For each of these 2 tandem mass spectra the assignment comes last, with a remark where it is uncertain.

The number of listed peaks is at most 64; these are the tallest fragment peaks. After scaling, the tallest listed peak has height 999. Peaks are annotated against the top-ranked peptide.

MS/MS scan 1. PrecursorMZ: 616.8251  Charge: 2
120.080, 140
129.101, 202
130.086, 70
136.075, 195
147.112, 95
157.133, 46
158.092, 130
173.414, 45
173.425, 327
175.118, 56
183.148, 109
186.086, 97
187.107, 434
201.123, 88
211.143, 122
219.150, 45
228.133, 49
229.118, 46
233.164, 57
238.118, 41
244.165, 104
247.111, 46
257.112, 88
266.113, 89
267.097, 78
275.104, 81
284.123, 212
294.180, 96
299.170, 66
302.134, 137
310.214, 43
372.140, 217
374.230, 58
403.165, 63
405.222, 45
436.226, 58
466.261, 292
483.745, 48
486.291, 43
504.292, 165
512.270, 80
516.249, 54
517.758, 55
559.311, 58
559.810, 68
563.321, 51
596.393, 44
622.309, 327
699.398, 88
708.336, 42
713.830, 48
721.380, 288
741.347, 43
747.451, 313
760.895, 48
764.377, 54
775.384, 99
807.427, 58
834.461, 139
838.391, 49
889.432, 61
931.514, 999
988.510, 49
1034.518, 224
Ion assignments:
175.118 y1 +R
436.226 y3 +FN
622.309 y4 +W
721.380 y5 +V
834.461 y6 +L
931.514 y7 +P
466.261 y7^2
559.311 y8^2 +K[Carboxymethyl]
302.134 b2 +DK[Carboxymethyl]
512.270 b4 +PL
158.092 y1-17
284.123 b2-18
310.214 int(PLV)
120.080 imm F
559.810 y8^2 13C
Assignment: DK[Carboxymethyl]PLVWFNR, medium

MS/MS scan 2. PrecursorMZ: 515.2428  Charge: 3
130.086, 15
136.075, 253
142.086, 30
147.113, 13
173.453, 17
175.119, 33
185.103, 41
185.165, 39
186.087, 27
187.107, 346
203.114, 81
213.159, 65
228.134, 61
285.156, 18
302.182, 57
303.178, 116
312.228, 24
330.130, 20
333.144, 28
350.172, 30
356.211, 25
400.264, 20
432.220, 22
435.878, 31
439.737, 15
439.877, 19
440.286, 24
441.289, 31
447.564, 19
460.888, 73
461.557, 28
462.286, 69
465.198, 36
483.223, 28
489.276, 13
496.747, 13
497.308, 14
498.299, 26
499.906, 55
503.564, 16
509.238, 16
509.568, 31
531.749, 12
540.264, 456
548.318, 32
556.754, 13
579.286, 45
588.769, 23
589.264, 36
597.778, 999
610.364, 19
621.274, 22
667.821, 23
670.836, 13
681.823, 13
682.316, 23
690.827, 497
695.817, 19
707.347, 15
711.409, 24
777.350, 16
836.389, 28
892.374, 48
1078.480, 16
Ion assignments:
175.119 y1 +R
303.178 y2 +Q
432.220 y3 +E
579.286 y4 +F
707.347 y5 +Q
836.389 y6 +E
496.747 y7^2 +R
540.264 y8^2 +S
597.778 y9^2 +D
690.827 y10^2 +K[Carboxymethyl]
460.888 y10^3
350.172 b2 +YK[Carboxymethyl]
465.198 b3 +D
483.223 b7^2
556.754 b8^2 +F
621.274 b9^2 +E
531.749 y8-17^2
588.769 y9-18^2
589.264 y9-17^2
681.823 y10-18^2
682.316 y10-17^2
333.144 b2-17
509.238 parent-18^3
509.568 parent-17^3
136.075 imm Y
Assignment: YK[Carboxymethyl]DSREQFEQR, medium

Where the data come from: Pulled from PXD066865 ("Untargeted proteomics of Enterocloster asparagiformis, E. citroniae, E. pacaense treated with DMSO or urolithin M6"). Experimental condition: material: cell lysate; treatment: vehicle (DMSO); time: 4 h. Peptides were produced with trypsin as the protease. The mass spectrometer was Orbitrap Fusion.